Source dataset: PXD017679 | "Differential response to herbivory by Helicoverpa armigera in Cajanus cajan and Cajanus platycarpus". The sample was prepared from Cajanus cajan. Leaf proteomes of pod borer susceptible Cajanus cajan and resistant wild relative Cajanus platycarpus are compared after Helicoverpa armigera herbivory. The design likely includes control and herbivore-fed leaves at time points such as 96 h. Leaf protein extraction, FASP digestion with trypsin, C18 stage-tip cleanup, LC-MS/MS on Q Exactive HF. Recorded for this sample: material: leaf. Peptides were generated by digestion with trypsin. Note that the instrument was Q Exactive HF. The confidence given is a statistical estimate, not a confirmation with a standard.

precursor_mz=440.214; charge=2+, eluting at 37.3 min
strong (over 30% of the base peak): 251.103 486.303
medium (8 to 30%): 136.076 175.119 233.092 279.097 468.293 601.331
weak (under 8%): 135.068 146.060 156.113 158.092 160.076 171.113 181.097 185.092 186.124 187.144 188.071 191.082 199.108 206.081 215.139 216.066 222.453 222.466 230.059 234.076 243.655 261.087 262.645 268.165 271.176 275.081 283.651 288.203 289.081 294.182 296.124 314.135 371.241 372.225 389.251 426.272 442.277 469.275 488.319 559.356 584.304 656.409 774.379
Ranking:
* DYDPTIR | very high, 99%
PTMs: none | Explained intensity: 80% | Bond coverage: 5 of 6 | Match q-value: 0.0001
Assigned peaks:
175.12,y1
288.20,y2
389.25,y3
486.30,y4
243.66,y4^2+
601.33,y5
279.10,b2
158.09,y1-17
271.18,y2-17
371.24,y3-18
372.23,y3-17
468.29,y4-18
469.28,y4-17
584.30,y5-17
261.09,b2-18
251.10,a2
171.11,internal PT-28
181.10,internal PT-18
187.14,internal TI-28
199.11,internal PT
215.14,internal TI
296.12,internal DPT-18
314.14,internal DPT
136.08,immonium Y